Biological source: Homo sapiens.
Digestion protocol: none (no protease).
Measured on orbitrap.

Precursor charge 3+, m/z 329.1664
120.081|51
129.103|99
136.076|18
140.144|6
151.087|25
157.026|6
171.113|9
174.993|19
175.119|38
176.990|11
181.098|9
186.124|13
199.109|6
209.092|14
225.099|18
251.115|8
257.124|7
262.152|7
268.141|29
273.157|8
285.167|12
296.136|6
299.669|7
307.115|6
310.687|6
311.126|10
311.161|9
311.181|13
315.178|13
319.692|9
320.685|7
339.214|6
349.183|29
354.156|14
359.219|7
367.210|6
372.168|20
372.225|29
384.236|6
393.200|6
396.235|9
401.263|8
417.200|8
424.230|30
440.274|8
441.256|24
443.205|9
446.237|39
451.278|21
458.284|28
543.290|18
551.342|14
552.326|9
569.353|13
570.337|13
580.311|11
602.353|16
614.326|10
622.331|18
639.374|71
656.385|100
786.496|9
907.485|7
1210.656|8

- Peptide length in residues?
  A total of 9 residues.

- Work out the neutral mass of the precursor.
  The neutral mass is 984.477 Da, from (m/z − 1.00728) × 3.

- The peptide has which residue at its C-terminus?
  Arginine, symbol R.

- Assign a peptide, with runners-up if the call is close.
  FSHAPPSSR (0.99)

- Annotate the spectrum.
  imm F at 120.081, y4 at 446.237, y1 at 175.119, y3 at 349.183, b3 at 372.168, y5 at 543.290, b3-H2O at 354.156, y6 at 614.326, b4 at 443.205, y2 at 262.152, internal SHA at 296.136

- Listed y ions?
  y1, y2, y3, y4, y5 and y6.